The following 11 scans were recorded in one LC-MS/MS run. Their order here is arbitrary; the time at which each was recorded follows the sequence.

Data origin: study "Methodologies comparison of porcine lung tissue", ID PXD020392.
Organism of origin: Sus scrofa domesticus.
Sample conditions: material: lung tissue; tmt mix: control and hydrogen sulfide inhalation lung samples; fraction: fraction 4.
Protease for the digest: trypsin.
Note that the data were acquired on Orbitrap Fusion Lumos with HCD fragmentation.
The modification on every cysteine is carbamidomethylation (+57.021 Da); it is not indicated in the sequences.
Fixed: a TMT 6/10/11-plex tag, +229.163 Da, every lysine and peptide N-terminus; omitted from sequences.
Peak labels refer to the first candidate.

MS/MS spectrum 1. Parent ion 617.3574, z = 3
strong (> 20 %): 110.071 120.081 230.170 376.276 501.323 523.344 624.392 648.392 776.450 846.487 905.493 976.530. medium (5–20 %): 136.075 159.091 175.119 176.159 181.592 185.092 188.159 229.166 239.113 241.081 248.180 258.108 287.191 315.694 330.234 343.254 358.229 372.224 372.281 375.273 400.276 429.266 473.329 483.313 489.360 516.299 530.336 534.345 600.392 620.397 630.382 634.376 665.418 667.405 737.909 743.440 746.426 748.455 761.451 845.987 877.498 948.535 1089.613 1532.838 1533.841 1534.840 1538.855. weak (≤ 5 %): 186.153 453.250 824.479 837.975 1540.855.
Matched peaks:
* 376.276 = y1 +K
* 523.344 = y2 +F
* 624.392 = y3 +T
* 761.451 = y4 +H
* 287.191 = b1 +G
* 400.276 = b2 +L
* 501.323 = b3 +T
* 648.392 = b4 +F
* 776.450 = b5 +Q
* 905.493 = b6 +E
* 976.530 = b7 +A
* 1089.613 = b8 +I
* 743.440 = y4-H2O
* 372.224 = y4-H2O++
* 483.313 = b3-H2O
* 630.382 = b4-H2O
* 372.281 = a2
* 473.329 = a3
* 620.397 = a4
* 748.455 = a5
* 877.498 = a6
* 948.535 = a7
* 239.113 = internal-HT
* 258.108 = internal-QE
* 110.071 = Imm-H
* 120.081 = Imm-F
* 230.170 = cleaved tag
Sequences that fit: {"GLTFQEAIHTFK": "firm, 99%"}
tR = 131.8 min

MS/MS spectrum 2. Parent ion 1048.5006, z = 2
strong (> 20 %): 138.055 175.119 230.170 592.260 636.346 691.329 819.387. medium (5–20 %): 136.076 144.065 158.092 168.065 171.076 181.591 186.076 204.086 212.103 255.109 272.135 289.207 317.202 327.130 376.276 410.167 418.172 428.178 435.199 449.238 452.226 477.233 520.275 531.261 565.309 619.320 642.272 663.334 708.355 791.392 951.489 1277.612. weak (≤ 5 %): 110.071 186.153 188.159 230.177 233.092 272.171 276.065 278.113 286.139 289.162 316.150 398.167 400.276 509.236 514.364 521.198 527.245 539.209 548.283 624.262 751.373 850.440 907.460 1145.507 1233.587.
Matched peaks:
* 175.119 = y1 +R
* 289.162 = y2 +N
* 452.226 = y3 +Y
* 565.309 = y4 +L
* 636.346 = y5 +A
* 751.373 = y6 +D
* 850.440 = y7 +V
* 951.489 = y8 +T
* 1277.612 = y11 +PND
* 317.202 = b1 +S
* 477.233 = b2 +C
* 592.260 = b3 +D
* 691.329 = b4 +V
* 819.387 = b5 +Q
* 1145.507 = b8 +PND
* 158.092 = y1-NH3
* 272.135 = y2-NH3
* 435.199 = y3-NH3
* 548.283 = y4-NH3
* 619.320 = y5-NH3
* 289.207 = a1
* 449.238 = a2
* 663.334 = a4
* 791.392 = a5
* 212.103 = internal-PN
* 276.065 = internal-CD
* 278.113 = internal-YN
* 286.139 = internal-VDA
* 316.150 = internal-DTV
* 327.130 = internal-PND
* 428.178 = internal-PNDT
* 527.245 = internal-PNDTV
* 642.272 = internal-PNDTVD
* 136.076 = Imm-Y
* 230.170 = cleaved tag
Sequences that fit: {"SCDVQPNDTVDALYNR": "firm, 99%"}
tR = 106.0 min

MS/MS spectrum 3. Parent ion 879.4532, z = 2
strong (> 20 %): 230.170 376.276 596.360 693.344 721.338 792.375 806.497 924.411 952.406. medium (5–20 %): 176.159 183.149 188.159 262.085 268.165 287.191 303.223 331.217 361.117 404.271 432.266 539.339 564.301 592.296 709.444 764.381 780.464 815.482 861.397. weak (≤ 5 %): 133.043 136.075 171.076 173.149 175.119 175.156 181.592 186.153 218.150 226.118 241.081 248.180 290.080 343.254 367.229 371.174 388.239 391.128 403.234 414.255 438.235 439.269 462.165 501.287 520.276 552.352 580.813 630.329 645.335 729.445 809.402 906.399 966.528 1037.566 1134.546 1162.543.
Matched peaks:
* 376.276 = y1 +K
* 539.339 = y2 +Y
* 596.360 = y3 +G
* 709.444 = y4 +L
* 806.497 = y5 +P
* 966.528 = y6 +C
* 1037.566 = y7 +A
* 331.217 = b1 +T
* 432.266 = b2 +T
* 592.296 = b3 +C
* 721.338 = b4 +E
* 792.375 = b5 +A
* 952.406 = b6 +C
* 1162.543 = b8 +PL
* 414.255 = b2-H2O
* 303.223 = a1
* 404.271 = a2
* 564.301 = a3
* 693.344 = a4
* 764.381 = a5
* 924.411 = a6
* 1134.546 = a8
* 262.085 = internal-TC
* 268.165 = internal-PLG
* 290.080 = internal-CE
* 361.117 = internal-CEA
* 371.174 = internal-CPL
* 391.128 = internal-TCE
* 462.165 = internal-TCEA
* 133.043 = Imm-C(cam)
* 136.075 = Imm-Y
* 230.170 = cleaved tag
Sequences that fit: {"TTCEACPLGYK": "firm, 99%"}
tR = 90.6 min

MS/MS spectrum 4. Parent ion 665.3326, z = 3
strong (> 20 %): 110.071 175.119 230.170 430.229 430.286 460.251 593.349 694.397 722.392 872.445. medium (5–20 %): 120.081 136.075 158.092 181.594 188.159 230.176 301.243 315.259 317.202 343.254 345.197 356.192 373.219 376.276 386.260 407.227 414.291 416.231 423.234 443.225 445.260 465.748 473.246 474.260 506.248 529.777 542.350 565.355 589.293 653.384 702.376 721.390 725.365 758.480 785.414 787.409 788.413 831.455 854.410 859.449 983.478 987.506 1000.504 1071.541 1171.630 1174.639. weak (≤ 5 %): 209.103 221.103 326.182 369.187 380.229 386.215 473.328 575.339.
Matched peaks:
* 175.119 = y1 +R
* 373.219 = y3 +PT
* 460.251 = y4 +S
* 589.293 = y5 +E
* 702.376 = y6 +I
* 343.254 = b1 +L
* 430.286 = b2 +S
* 593.349 = b3 +Y
* 722.392 = b4 +E
* 859.449 = b5 +H
* 430.229 = b5++
* 465.748 = b6++ +A
* 529.777 = b7++ +Q
* 158.092 = y1-NH3
* 356.192 = y3-NH3
* 443.225 = y4-NH3
* 785.414 = y7-CH4SO
* 872.445 = y8-CH4SO
* 1000.504 = y9-CH4SO
* 1071.541 = y10-CH4SO
* 575.339 = b3-H2O
* 315.259 = a1
* 565.355 = a3
* 694.397 = a4
* 831.455 = a5
* 209.103 = internal-HA
* 110.071 = Imm-H
* 136.075 = Imm-Y
* 230.170 = cleaved tag
Sequences that fit: {"LSYEHAQSM[+15.9949]IESPTR": "firm, 99%"}
tR = 78.0 min

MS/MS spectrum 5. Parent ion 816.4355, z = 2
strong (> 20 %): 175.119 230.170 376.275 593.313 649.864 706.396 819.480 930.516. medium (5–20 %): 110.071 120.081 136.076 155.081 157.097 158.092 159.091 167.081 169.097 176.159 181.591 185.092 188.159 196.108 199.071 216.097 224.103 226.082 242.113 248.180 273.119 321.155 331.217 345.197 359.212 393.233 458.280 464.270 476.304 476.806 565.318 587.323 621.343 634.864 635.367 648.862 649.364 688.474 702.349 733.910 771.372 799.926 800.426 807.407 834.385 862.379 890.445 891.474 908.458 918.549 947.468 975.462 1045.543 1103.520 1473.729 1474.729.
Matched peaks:
* 175.119 = y1 +R
* 930.516 = y7
* 1045.543 = y8 +D
* 359.212 = b1 +E
* 587.323 = b3 +LD
* 702.349 = b4 +D
* 862.379 = b5 +C
* 975.462 = b6 +L
* 1103.520 = b7 +Q
* 158.092 = y1-NH3
* 331.217 = a1
* 834.385 = a5
* 947.468 = a6
* 230.170 = cleaved tag
Sequences that fit: {"ELDDCLQQLLR": "firm, 99%"}
tR = 149.7 min

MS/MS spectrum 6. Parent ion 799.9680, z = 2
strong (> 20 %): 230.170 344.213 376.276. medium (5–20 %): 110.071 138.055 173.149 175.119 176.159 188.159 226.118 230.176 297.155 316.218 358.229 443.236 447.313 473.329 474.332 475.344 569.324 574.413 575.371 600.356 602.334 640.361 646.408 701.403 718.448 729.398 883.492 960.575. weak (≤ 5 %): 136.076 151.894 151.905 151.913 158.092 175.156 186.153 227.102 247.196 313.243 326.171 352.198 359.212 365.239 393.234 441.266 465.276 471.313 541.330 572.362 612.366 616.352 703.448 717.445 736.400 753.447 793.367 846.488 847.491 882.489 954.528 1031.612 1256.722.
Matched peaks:
* 376.276 = y1 +K
* 447.313 = y2 +A
* 575.371 = y3 +Q
* 646.408 = y4 +A
* 717.445 = y5 +A
* 846.488 = y6 +E
* 344.213 = b1 +N
* 441.266 = b2 +P
* 569.324 = b3 +Q
* 640.361 = b4 +A
* 753.447 = b5 +L
* 882.489 = b6 +E
* 316.218 = a1
* 541.330 = a3
* 612.366 = a4
* 297.155 = internal-PQA
* 230.170 = cleaved tag
Sequences that fit: {"NPQALEAAQAK": "firm, 99%"}
tR = 80.2 min

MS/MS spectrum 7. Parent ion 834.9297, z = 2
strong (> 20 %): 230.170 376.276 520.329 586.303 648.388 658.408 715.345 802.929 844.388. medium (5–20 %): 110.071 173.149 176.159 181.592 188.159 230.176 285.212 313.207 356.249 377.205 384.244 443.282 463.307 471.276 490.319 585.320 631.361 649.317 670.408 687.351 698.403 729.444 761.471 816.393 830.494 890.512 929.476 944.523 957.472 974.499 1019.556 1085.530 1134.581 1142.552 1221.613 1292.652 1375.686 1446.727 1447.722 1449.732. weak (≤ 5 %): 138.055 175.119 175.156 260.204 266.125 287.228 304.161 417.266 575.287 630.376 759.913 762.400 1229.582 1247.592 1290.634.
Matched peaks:
* 376.276 = y1 +K
* 463.307 = y2 +S
* 520.329 = y3 +G
* 648.388 = y4 +Q
* 761.471 = y5 +I
* 890.512 = y6 +E
* 1019.556 = y7 +E
* 1134.581 = y8 +D
* 1221.613 = y9 +S
* 1292.652 = y10 +A
* 377.205 = b1 +M[+15.9949]
* 630.376 = y4-H2O
* 631.361 = y4-NH3
* 384.244 = b2-CH4SO
* 471.276 = b3-CH4SO
* 586.303 = b4-CH4SO
* 715.345 = b5-CH4SO
* 844.388 = b6-CH4SO
* 957.472 = b7-CH4SO
* 1085.530 = b8-CH4SO
* 1142.552 = b9-CH4SO
* 1229.582 = b10-CH4SO
* 802.929 = precursor-CH4SO++
* 230.170 = cleaved tag
Sequences that fit: {"M[+15.9949]ASDEEIQGSK": "firm, 99%"}
tR = 62.3 min

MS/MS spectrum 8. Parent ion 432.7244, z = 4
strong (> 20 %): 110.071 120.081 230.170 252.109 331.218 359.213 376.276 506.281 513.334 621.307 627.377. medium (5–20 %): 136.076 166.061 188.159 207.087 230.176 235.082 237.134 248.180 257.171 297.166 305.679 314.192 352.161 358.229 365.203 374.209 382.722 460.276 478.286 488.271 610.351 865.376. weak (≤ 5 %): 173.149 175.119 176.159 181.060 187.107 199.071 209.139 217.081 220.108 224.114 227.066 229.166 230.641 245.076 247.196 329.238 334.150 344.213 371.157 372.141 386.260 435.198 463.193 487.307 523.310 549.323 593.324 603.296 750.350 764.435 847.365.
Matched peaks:
* 376.276 = y1 +K
* 513.334 = y2 +H
* 257.171 = y2++
* 627.377 = y3 +N
* 314.192 = y3++
* 764.435 = y4 +H
* 382.722 = y4++
* 359.213 = b1 +E
* 506.281 = b2 +F
* 621.307 = b3 +D
* 750.350 = b4 +E
* 865.376 = b5 +D
* 610.351 = y3-NH3
* 305.679 = y3-NH3++
* 374.209 = y4-NH3++
* 488.271 = b2-H2O
* 603.296 = b3-H2O
* 847.365 = b5-H2O
* 331.218 = a1
* 478.286 = a2
* 209.139 = internal-VH-CO
* 217.081 = internal-DE-CO
* 224.114 = internal-HN-CO
* 227.066 = internal-DE-H2O
* 237.134 = internal-VH
* 245.076 = internal-DE
* 252.109 = internal-HN
* 352.161 = internal-DVH
* 110.071 = Imm-H
* 120.081 = Imm-F
* 230.170 = cleaved tag
Sequences that fit: {"EFDEDVHNHK": "firm, 99%"}
tR = 55.8 min

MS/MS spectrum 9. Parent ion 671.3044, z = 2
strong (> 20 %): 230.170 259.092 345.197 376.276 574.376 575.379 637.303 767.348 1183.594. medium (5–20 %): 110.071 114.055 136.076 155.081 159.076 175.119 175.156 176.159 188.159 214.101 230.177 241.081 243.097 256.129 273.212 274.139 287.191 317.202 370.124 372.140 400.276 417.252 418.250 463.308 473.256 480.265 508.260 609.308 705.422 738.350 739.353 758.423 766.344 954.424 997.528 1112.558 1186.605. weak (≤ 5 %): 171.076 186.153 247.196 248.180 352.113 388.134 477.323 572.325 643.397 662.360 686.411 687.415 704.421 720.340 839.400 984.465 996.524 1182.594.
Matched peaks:
* 274.139 = y3 +PGT
* 345.197 = b1 +D
* 508.260 = b2 +Y
* 637.303 = b3 +E
* 738.350 = b4 +T
* 839.400 = b5 +T
* 954.424 = b6 +D
* 159.076 = y2-H2O
* 256.129 = y3-H2O
* 720.340 = b4-H2O
* 317.202 = a1
* 480.265 = a2
* 609.308 = a3
* 136.076 = Imm-Y
* 230.170 = cleaved tag
Sequences that fit: {"DYETTDNPGT": "firm, 99%"}
tR = 67.1 min

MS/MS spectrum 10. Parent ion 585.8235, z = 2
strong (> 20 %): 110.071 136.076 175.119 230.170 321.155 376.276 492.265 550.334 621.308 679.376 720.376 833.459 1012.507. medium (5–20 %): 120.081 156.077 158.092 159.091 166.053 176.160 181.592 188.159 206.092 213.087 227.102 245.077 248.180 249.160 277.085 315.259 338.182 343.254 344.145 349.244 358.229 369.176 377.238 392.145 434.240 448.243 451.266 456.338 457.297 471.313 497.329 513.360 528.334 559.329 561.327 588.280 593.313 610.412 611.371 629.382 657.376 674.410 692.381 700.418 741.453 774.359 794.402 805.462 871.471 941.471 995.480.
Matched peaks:
* 175.119 = y1 +R
* 338.182 = y2 +Y
* 451.266 = y3 +L
* 550.334 = y4 +V
* 679.376 = y5 +E
* 794.402 = y6 +D
* 377.238 = b1 +F
* 492.265 = b2 +D
* 621.308 = b3 +E
* 720.376 = b4 +V
* 833.459 = b5 +L
* 158.092 = y1-NH3
* 321.155 = y2-NH3
* 434.240 = y3-NH3
* 349.244 = a1
* 593.313 = a3
* 692.381 = a4
* 805.462 = a5
* 245.077 = internal-DE
* 344.145 = internal-DEV
* 120.081 = Imm-F
* 136.076 = Imm-Y
* 230.170 = cleaved tag
Sequences that fit: {"FDEVLYR": "firm, 99%"}
tR = 116.1 min

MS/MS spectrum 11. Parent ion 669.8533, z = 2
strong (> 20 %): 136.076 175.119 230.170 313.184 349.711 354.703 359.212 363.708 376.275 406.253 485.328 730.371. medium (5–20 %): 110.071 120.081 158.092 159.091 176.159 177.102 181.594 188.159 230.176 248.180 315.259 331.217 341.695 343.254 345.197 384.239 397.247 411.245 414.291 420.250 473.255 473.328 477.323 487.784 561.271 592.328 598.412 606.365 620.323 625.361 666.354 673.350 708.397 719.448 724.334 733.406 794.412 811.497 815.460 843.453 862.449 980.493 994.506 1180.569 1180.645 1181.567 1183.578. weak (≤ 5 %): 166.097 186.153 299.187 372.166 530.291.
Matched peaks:
* 175.119 = y1 +R
* 666.354 = y6
* 794.412 = y7 +Q
* 980.493 = y8 +W
* 359.212 = b1 +E
* 673.350 = b3 +WQ
* 730.371 = b4 +G
* 843.453 = b5 +I
* 158.092 = y1-NH3
* 331.217 = a1
* 815.460 = a5
* 372.166 = internal-WQG
* 136.076 = Imm-Y
* 159.091 = Imm-W
* 230.170 = cleaved tag
Sequences that fit: {"EWQGIYSAR": "firm, 99%"}
Probably co-isolated: ENFLETK, 2+, precursor 669.89. Ions: y1 376.275, b2 473.255, y2 477.323, y3 606.365, b3 620.323, y4 719.448, b4 733.406, b5 862.449
tR = 102.1 min